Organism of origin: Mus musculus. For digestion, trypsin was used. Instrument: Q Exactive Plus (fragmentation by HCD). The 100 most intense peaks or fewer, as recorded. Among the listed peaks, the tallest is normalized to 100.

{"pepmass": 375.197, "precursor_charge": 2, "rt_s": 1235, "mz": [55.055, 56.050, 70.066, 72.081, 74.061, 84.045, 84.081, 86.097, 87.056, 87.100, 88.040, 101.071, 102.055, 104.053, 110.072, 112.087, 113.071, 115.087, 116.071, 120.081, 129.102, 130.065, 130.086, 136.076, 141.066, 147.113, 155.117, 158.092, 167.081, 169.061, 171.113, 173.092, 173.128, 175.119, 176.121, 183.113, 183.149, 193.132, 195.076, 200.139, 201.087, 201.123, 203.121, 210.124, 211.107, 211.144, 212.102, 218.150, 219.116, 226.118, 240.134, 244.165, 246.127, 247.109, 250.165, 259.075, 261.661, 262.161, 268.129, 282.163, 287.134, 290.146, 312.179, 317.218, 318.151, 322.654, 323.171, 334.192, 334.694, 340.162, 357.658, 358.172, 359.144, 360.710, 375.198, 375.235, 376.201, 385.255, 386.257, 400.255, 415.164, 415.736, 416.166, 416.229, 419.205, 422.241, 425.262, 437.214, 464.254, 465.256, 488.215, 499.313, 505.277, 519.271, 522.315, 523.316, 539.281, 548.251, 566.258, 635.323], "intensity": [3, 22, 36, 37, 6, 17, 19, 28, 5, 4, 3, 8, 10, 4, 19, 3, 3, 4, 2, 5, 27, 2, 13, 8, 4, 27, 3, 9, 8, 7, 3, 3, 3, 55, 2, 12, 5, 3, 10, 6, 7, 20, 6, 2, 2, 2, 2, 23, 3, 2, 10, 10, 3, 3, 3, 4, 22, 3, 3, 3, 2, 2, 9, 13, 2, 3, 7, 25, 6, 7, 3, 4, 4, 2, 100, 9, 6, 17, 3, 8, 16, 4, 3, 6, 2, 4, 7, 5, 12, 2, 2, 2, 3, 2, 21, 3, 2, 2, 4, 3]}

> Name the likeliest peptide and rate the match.
EGVM(+15.99)VAK
Probability correct: 0.99

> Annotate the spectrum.
72.08 -> imm. V, 84.05 -> imm. E-H2O, 84.08 -> imm. K-NH3, 102.06 -> a1, 104.05 -> imm. M, 129.10 -> y1-H2O, 130.09 -> y1-NH3, 147.11 -> y1, 169.06 -> b2-H2O, 200.14 -> y2-H2O, 201.12 -> y2-NH3, 218.15 -> y2, 250.17 -> y5-CH4SO^2, 268.13 -> b3-H2O, 282.16 -> y5^2, 317.22 -> y3, 375.20 -> parent^2, 400.26 -> y4-CH4SO, 415.16 -> b4-H2O, 416.17 -> b4-H2O iso1, 464.25 -> y4, 465.26 -> y4 iso1, 539.28 -> b6-CH4SO

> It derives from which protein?
Plectin (Plec, Q9QXS1), residues 22 to 28 (not unique: other genes encoding it, 2).

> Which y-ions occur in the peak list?
y1, y2, y3, y4 and y5.